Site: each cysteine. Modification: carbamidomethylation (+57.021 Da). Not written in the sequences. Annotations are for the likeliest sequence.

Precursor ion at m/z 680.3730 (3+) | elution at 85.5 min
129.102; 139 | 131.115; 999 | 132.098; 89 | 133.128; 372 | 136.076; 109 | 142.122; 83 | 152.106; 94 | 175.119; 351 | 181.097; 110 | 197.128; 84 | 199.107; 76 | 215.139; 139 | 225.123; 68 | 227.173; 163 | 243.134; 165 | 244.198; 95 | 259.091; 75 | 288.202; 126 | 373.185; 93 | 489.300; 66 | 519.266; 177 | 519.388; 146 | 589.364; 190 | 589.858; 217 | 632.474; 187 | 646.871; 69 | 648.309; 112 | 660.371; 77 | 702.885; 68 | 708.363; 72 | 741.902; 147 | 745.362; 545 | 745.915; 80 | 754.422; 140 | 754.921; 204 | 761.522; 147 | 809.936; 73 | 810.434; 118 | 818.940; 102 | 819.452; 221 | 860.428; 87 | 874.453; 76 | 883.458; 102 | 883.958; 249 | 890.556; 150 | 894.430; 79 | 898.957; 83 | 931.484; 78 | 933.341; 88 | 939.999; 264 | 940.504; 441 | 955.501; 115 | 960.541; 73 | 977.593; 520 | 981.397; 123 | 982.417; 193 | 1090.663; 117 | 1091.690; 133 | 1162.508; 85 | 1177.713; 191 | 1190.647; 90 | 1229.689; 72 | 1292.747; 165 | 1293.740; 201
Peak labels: 133.128 (a1); 175.119 (y1); 288.202 (y2); 489.300 (y8(2+)); 519.388 (y4); 589.364 (y10(2+)); 632.474 (y5); 646.871 (y11(2+)); 745.915 (y13-17(2+)); 754.422 (y13(2+)); 754.921 (y13(2+) iso1); 761.522 (y6); 809.936 (y14-18(2+)); 810.434 (y14-17(2+)); 818.940 (y14(2+)); 874.453 (y15-18(2+)); 883.458 (y15(2+)); 890.556 (y7); 931.484 (y16-17(2+)); 939.999 (y16(2+)); 940.504 (y16(2+) iso1); 977.593 (y8); 1090.663 (y9); 1177.713 (y10); 1292.747 (y11); 1293.740 (y11 iso1)
Interpretation: [Dimethyl:2H(4)]-QLEESQDSLSEELAK[Dimethyl:2H(4)]LR 90%
Elemental formula: C86H139[2H]8N23O33
Monoisotopic mass: 2038.1034 Da
Error: -3.0 ppm
Matched intensity: 45%
Bonds covered: 14 of 16
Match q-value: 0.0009
Neutral mass: 2038.097 Da

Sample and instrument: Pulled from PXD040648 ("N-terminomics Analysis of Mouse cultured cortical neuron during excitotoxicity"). The sample was prepared from Mus musculus. Experimental condition: strain: C57BL/6; material: primary cortical neurons (embryonic, 7 days in vitro); medium: neurobasal medium with B27; extract: N-terminal peptide enrichment (TAILS); fraction: fraction 2. Proteins were subjected to digestion with trypsin. For these measurements the instrument was LTQ Orbitrap and fragmentation was done by HCD.